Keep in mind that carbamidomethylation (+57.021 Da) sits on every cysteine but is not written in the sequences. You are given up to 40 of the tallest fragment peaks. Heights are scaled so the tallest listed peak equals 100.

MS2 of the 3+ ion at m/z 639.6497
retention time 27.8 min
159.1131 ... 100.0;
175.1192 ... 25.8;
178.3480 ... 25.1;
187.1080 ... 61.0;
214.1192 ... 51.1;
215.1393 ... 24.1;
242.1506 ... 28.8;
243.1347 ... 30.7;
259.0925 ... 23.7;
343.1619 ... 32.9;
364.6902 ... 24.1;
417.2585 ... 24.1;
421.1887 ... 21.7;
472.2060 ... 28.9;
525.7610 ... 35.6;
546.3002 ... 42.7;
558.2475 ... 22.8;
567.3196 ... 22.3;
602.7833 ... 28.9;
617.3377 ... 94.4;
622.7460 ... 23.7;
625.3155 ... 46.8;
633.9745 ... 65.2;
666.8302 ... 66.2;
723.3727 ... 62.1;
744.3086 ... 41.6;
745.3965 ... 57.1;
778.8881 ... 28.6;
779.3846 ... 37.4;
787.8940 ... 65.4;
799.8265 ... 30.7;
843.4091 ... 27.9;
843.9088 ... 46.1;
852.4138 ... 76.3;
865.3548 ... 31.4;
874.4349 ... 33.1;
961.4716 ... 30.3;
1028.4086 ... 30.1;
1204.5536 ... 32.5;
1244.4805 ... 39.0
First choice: (+43.01)-GLEELKNESEQAENKR (confidence 85%)
Mods: carbamylation on the N-terminus
Elemental formula: C77H129N25O32
Theoretical neutral mass: 1915.9235 Da
Share of listed intensity explained: 65%
Residues whose order the peaks leave open: G1-L2, N7-E8, N14-K15
Explained peaks:
mz,ion
617.34,y5
852.41,y14^2
666.83,y11^2
787.89,y13^2
633.97,prec-NH3^3
723.37,y12^2
745.40,y6
214.12,b2
843.91,y14-NH3^2
546.30,y4
779.38,y13-NH3^2
874.43,y7
343.16,b3
1204.55,y10
243.13,internal LE
961.47,y8
472.21,b4
602.78,y10^2
778.89,y13-H2O^2
843.41,y14-H2O^2
175.12,y1
215.14,internal LE-CO
417.26,y3
364.69,y6-NH3^2
259.09,internal EE

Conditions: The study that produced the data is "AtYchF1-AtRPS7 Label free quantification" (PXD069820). The sample comes from Arabidopsis thaliana. Sample details: material: whole seedlings; time: 11 days old. Peptides were generated by digestion with trypsin. Recorded with HCD fragmentation (instrument: Orbitrap Fusion Lumos).